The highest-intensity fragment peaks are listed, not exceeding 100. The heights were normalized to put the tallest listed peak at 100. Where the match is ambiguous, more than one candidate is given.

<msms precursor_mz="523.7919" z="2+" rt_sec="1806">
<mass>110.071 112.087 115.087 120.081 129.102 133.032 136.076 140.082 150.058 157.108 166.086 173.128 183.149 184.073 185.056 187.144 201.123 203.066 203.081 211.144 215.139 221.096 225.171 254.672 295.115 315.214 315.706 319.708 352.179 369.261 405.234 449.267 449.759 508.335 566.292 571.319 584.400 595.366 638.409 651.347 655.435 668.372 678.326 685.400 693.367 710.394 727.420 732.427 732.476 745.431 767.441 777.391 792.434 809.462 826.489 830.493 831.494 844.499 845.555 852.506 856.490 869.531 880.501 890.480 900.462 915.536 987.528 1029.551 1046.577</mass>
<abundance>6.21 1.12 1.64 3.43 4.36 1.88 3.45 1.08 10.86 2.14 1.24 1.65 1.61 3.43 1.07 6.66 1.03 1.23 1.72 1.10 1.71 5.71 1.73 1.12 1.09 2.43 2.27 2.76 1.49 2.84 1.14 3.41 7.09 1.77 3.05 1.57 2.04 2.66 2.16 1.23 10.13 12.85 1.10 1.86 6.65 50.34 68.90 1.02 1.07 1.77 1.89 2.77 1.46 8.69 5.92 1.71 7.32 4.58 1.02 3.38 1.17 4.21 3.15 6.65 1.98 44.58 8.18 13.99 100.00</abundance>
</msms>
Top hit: RLVRSDVAM
ID confidence: almost certain, 99%
PTMs: none
Chemical formula: C43H79N15O13S
Monoisotopic mass: 1045.5702 Da
Explained intensity: 57%
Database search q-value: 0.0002
From protein: Lon protease homolog 2, peroxisomal (LONP2, Q86WA8)
Protein positions: 759-767
Neutral mass: 1045.569 Da
Residues whose order the peaks leave open: R4-D6
Interpreted peaks:
112.087	imm(R-NH3)
150.058	y1
221.096	y2
254.672	b4-NH3²⁺
369.261	b3
405.234	b7-NH3²⁺
449.267	b8²⁺
508.335	b4-NH3
595.366	b5-NH3
678.326	y6
710.394	b6-NH3
727.420	b6
777.391	y7
809.462	b7-NH3
826.489	b7
880.501	b8-NH3
890.480	y8
1046.577	parent

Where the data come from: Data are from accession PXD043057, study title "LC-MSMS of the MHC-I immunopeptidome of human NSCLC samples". The sample was taken from Homo sapiens. Sample details: material: lung tumor tissue; clinical group: non-small cell lung carcinoma; extract: MHC class I immunoprecipitation (W6/32), eluted peptides. The peptides under study were measured in the absence of a protease digestion step. Spectrometer: orbitrap.